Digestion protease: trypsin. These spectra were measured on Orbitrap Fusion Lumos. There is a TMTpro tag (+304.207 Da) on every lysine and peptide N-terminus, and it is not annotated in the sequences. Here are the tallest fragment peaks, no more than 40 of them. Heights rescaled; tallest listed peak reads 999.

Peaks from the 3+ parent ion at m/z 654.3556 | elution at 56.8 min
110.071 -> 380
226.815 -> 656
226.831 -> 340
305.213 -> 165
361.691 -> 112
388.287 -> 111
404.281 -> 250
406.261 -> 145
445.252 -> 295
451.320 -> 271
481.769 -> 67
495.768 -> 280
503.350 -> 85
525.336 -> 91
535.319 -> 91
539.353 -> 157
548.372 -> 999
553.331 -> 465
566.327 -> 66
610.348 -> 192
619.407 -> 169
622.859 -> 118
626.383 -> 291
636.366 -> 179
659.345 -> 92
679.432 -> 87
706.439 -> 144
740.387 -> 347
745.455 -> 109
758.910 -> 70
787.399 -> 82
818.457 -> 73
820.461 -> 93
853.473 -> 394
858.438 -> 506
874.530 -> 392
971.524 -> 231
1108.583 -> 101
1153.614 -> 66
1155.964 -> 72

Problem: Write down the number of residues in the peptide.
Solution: 15 amino acid residues.

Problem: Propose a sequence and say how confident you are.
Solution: {"YGSQIHIAQVDVGNR": 0.99}

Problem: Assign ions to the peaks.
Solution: immonium H 110.071, tag ion 305.213, y(4) 445.252, b(6)^2 495.768, y(6) 659.345, b(4) 740.387, b(11)^2 758.910, y(7) 787.399, b(5) 853.473, y(8) 858.438, y(9) 971.524, y(10) 1108.583

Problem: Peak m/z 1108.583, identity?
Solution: The ion observed at m/z 1108.583 is y(10). It represents the last 10 residues (HIAQVDVGNR), charge 1+.

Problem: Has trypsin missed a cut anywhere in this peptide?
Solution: The peptide contains none.

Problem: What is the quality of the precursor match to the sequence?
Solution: Since the calculated m/z is 654.3556, the error works out to -0.1 ppm.